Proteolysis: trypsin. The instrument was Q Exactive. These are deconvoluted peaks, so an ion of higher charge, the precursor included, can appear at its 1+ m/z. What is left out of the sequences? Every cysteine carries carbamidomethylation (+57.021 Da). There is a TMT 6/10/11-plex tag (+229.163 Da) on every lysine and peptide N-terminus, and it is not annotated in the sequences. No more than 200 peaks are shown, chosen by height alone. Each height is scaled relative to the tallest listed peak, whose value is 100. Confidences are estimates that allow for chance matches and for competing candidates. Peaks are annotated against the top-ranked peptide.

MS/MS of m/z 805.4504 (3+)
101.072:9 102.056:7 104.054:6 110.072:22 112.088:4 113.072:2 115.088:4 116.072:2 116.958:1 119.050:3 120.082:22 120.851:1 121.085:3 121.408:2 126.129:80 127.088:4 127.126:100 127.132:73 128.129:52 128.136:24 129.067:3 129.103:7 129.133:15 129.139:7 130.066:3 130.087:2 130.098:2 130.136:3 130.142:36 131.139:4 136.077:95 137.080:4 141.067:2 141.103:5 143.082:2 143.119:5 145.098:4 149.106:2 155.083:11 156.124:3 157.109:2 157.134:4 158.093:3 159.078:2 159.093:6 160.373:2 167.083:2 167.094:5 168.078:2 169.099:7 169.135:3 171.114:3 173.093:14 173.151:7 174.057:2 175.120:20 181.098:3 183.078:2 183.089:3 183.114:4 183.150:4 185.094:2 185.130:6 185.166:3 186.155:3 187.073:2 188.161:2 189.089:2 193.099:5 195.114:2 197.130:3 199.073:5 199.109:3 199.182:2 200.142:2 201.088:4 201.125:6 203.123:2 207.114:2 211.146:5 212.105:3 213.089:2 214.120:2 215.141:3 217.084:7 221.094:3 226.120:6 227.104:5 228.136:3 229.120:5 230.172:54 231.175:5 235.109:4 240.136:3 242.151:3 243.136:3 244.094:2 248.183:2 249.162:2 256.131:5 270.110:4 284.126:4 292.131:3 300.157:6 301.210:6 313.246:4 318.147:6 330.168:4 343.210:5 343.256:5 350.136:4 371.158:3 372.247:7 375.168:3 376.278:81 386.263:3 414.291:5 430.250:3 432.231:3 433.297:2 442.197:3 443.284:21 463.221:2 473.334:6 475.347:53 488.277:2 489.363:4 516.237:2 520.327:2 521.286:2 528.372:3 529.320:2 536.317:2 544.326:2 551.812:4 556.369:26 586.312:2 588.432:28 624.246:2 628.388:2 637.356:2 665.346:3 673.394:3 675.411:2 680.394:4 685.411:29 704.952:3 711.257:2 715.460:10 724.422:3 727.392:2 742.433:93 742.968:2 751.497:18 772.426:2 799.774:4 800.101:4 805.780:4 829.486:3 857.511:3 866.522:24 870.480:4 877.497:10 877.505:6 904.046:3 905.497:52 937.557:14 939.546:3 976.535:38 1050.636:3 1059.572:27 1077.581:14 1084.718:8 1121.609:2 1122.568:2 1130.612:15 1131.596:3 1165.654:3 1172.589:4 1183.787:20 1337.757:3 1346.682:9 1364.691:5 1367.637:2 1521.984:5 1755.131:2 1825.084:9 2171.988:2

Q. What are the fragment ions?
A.
376.28,y1
475.35,y2
588.43,y3
751.50,y4
866.52,y5
937.56,y6
1050.64,y7
1337.76,y10
301.21,b1
372.25,b2
443.28,b3
556.37,b4
685.41,b5
742.43,b6
905.50,b7
976.54,b8
1077.58,b9
1364.69,b12
724.42,b6-H2O
1059.57,b9-H2O
1130.61,b10-H2O
1131.60,b10-NH3
1346.68,b12-H2O
528.37,a4
877.51,a7
799.77,p-NH3³⁺
115.09,internal-AA-CO
143.08,internal-AA
145.10,internal-AT-CO
155.08,internal-AT-H2O
157.13,internal-AL-CO
159.08,internal-Q(deam)G-CO
173.09,internal-AT
185.13,internal-AL
187.07,internal-Q(deam)G
189.09,internal-TD-CO
193.10,internal-GY-CO
199.07,internal-TD-H2O
201.13,internal-DL-CO
207.11,internal-YA-CO
215.14,internal-LQ(deam)-CO
217.08,internal-TD
221.09,internal-GY
229.12,internal-DL
235.11,internal-YA
243.14,internal-LQ(deam)
292.13,internal-GYA
300.16,internal-LQ(deam)G
330.17,internal-TDL
350.14,internal-Q(deam)GY
463.22,internal-LQ(deam)GY
136.08,imm. Y
230.17,cleaved tag
126.13,reporter ion
127.13,reporter ion
127.13,reporter ion
128.13,reporter ion
128.14,reporter ion
129.13,reporter ion
129.14,reporter ion
130.14,reporter ion
130.14,reporter ion
131.14,reporter ion
137.08,imm. Y M+1
231.18,cleaved tag M+1
800.10,p-NH3³⁺ M+1

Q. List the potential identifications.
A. AAALQ(deam)GYATATDLADYLVK
Probability correct: 90%
Not ruled out: -

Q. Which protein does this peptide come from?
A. Argininosuccinate lyase (argH, Q0K7M0), residues 366 to 384.

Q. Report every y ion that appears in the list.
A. y1, y2, y3, y4, y5, y6, y7 and y10.

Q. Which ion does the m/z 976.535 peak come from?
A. You are looking at b8 at m/z 976.535, which corresponds to the first 8 residues (AAALQGYA), charge 1+.